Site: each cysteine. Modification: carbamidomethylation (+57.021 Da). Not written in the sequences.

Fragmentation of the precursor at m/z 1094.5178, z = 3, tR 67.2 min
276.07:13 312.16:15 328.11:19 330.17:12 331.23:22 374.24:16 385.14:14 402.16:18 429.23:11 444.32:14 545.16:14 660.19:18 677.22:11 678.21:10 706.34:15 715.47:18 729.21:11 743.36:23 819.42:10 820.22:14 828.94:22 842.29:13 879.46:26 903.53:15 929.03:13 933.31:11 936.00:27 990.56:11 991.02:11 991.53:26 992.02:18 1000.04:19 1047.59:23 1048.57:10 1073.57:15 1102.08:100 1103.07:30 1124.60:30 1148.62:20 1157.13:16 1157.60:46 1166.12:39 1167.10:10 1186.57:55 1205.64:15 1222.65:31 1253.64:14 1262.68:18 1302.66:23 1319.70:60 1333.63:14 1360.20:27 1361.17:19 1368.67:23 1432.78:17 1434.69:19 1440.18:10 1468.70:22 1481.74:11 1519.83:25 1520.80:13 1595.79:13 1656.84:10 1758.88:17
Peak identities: 331.23: y3+ +IAK | 444.32: y4+ +L | 715.47: y7+ +GTL | 903.53: y9+ +GM | 990.56: y10+ +S | 1047.59: y11+ +G | 1148.62: y12+ +T | 1205.64: y13+ +G | 1262.68: y14+ +G | 1319.70: y15+ +G | 1432.78: y16+ +L | 1519.83: y17+ +S | 828.94: y18++ +H | 879.46: y19++ +T | 936.00: y20++ +L | 1000.04: y21++ +Q | 1073.57: y22++ +F | 1102.08: y23++ +G | 1166.12: y24++ +Q | 1222.65: y25++ +L | 1302.66: y26++ +C | 1360.20: y27++ +D | 1440.18: y28++ +C | 1468.70: y29++ +G | 678.21: b6+ | 991.02: y21-H2O++ | 991.53: y21-NH3++ | 1157.13: y24-H2O++ | 1157.60: y24-NH3++ | 328.11: b3-H2O+ | 385.14: b4-H2O+ | 545.16: b5-H2O+ | 660.19: b6-H2O+ | 820.22: b7-H2O+ | 933.31: b8-H2O+ | 276.07: internal-CD
ID: ESEGCDCLQGFQLTHSLGGGTGSGMGTLLIAK [secure]
Formula: C136H221N39O49S3
Mass error: +4.7 ppm
Explained intensity: 64%
Cleavages seen: 24 of 31
Protein's organism: Psylliodes chrysocephalus
Observed mass: 3280.532 Da

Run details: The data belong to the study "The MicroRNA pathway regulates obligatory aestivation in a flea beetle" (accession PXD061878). The sample was obtained from Psylliodes chrysocephalus. Sample details: material: whole body, adult females (pool of 4). Cleaved with trypsin. Instrument: Q Exactive (fragmentation by HCD).